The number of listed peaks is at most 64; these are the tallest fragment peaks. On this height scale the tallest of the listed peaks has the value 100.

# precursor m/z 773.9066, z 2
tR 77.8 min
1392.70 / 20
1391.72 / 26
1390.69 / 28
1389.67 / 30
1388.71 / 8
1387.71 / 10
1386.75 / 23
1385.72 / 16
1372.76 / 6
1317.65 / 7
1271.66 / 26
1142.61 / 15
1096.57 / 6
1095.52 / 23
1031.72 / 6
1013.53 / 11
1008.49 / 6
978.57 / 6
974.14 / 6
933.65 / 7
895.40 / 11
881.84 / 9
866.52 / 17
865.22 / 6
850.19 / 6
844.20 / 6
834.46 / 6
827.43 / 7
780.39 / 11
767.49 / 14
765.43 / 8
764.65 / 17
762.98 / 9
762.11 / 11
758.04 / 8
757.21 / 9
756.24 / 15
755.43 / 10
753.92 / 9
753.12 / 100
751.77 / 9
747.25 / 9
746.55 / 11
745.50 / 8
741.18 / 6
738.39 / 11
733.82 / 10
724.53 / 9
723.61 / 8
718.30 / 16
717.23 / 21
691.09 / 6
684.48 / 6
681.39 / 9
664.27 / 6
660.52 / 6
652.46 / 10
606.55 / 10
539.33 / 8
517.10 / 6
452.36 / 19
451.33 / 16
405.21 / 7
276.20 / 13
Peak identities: y2 +TR 276.20; y3 +E 405.21; y5 +FE 681.39; y6 +V 780.39; y7 +D 895.40; y8 +I 1008.49; y9 +S 1095.52; b1 +(tmtpro)-F 452.36; b2 +S 539.33; b3 +I 652.46; b4 +D 767.49; b5 +V 866.52; b6 +F 1013.53; b7 +E 1142.61; b8 +E 1271.66; b9 +T 1372.76; y5-NH3 664.27; y9 isotope 1096.57
Call: (tmtpro)-FSIDVFEETR
Reliability: very high, 99%
Other contenders: none close
Mods: a TMTpro tag on the N-terminus
Calculated monoisotopic mass: 1545.8000 Da
Error: -0.9 ppm
Bonds covered: 9 of 9
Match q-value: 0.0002
Protein: Homogentisate 1,2-dioxygenase (HGD, Q93099)
Protein's organism: Homo sapiens
Observed mass: 1545.799 Da

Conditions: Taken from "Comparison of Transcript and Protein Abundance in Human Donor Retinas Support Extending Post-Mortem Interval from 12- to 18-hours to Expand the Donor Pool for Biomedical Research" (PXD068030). Sample organism: Homo sapiens. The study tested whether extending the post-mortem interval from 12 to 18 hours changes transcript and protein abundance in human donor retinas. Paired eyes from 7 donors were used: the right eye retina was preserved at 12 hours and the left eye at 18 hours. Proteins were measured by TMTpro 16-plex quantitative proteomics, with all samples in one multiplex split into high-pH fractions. Retina punches were lysed in SDS/TEAB by bead beating and sonication, then S-Trap trypsin digested and TMTpro 16-plex labelled. The mixture was split into 20 online high-pH fractions, then run on low-pH 140-min RP LC on an Orbitrap Eclipse with SPS-MS3. Enzyme: trypsin. Instrument and fragmentation method: Orbitrap Eclipse, CID. Fragment tolerance: 0.5 m/z.